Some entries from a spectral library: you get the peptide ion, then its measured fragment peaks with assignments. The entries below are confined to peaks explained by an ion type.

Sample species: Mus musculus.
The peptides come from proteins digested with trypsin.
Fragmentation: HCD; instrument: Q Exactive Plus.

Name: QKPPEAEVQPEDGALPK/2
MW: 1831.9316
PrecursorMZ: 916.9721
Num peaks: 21
129.102 24 y1-H2O+
147.112 7 y1+
226.154 10 y2-H2O+
228.134 7 internal VQ
239.149 23 b2-H2O+
240.133 17 b2-NH3+
244.165 61 y2+
357.250 6 y3+
395.193 7 internal PPEA
485.309 16 y5+
524.232 9 internal PPEAE
623.303 7 internal PPEAEV
740.372 6 y14++
788.895 100 y15++
826.433 19 y8+
907.965 7 prec-H2O++
908.468 17 prec-NH3++
990.487 6 b9-NH3+
1253.635 6 y12+
1479.734 9 y14+
1576.795 20 y15+
Assignment confidence: 99%

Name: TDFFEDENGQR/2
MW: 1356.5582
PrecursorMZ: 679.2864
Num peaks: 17
120.081 100 F immonium
175.119 16 y1+
189.086 12 a2+
217.081 39 b2+
267.148 21 internal FF-CO
277.118 4 internal FE
295.143 6 internal FF
360.197 8 y3+
364.149 21 b3+
474.240 17 y4+
603.282 23 y5+
718.309 40 y6+
829.341 8 y7-H2O+
830.332 6 y7-NH3+
847.351 60 y7+
994.420 47 y8+
1141.488 17 y9+
Assignment confidence: 99%

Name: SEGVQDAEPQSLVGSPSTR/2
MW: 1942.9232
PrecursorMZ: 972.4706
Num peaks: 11
217.082 6 b2+
274.103 17 b3+
285.155 14 internal GVQ
460.249 17 y4+
604.304 31 y6+
703.373 5 y7+
903.487 12 y9+
1128.598 100 y11+
1257.641 17 y12+
1328.674 13 y13+
1443.710 16 y14+
Assignment confidence: 99%

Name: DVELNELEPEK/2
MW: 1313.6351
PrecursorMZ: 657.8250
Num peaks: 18
102.055 11 E immonium
129.102 70 y1-H2O+
130.086 7 y1-NH3+
147.112 17 y1+
187.107 100 a2+
215.102 39 b2+
227.102 10 internal EP
244.092 8 internal NE
344.144 23 b3+
357.176 10 internal ELN
373.207 70 y3+
484.240 13 y4-H2O+
502.249 11 y4+
615.334 9 y5+
744.375 7 y6+
858.418 24 y7+
971.503 16 y8+
1100.544 16 y9+
Assignment confidence: 99%

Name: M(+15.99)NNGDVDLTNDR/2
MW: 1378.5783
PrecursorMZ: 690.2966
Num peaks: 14
175.119 47 y1+
198.087 21 b2-CH4SO+
245.058 15 b2-NH3+
262.085 47 b2+
359.101 17 b3-NH3+
404.189 20 y3+
505.235 59 y4+
618.319 75 y5+
733.346 100 y6+
832.415 57 y7+
947.439 25 y8+
1004.461 68 y9+
1101.481 18 y10-NH3+
1118.505 39 y10+
Assignment confidence: 99%